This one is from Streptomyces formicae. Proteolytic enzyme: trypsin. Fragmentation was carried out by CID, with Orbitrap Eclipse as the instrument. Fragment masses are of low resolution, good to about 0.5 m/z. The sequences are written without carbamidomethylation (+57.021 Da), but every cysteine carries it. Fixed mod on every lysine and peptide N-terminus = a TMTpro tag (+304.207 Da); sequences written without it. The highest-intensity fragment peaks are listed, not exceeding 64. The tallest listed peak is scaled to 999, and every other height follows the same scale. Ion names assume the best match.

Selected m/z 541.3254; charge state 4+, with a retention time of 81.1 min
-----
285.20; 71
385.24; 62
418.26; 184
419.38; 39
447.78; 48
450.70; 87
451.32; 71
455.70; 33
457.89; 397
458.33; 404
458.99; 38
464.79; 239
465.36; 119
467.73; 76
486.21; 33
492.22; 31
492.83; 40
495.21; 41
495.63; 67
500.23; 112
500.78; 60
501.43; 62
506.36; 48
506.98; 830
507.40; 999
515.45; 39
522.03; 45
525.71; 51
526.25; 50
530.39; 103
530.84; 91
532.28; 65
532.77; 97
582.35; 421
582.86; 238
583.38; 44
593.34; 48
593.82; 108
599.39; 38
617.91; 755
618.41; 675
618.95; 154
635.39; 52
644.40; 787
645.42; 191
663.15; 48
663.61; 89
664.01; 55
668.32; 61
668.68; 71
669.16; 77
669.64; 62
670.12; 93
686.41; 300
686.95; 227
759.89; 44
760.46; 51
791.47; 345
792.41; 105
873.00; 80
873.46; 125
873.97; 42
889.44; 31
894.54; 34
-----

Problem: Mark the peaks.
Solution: 507.40: y13^3, 644.40: b3, 617.91: y11^2, 458.33: y12^3, 791.47: b4, 686.41: y12^2, 464.79: b5^2, 645.42: b3 M+1, 418.26: b1, 873.46: y15^2, 500.23: b6^2, 792.41: b4 M+1, 663.61: b15^3, 385.24: y3, 447.78: y8^2, 515.45: b2, 419.38: b1 M+1, 599.39: y5, 894.54: y8

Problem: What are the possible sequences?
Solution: LPEFHALRPPTTLPIR
Assignment confidence: 99%
Alternative assignments: none

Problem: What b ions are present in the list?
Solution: b1, b2, b3, b4, b5, b6 and b15.

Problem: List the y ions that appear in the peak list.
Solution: y3, y5, y8, y11, y12, y13 and y15.

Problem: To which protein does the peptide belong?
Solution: Glyoxalase PtlL in pentalenolactone biosynthesis (KY5_7427, A0A291QLX5), residues 163 to 178.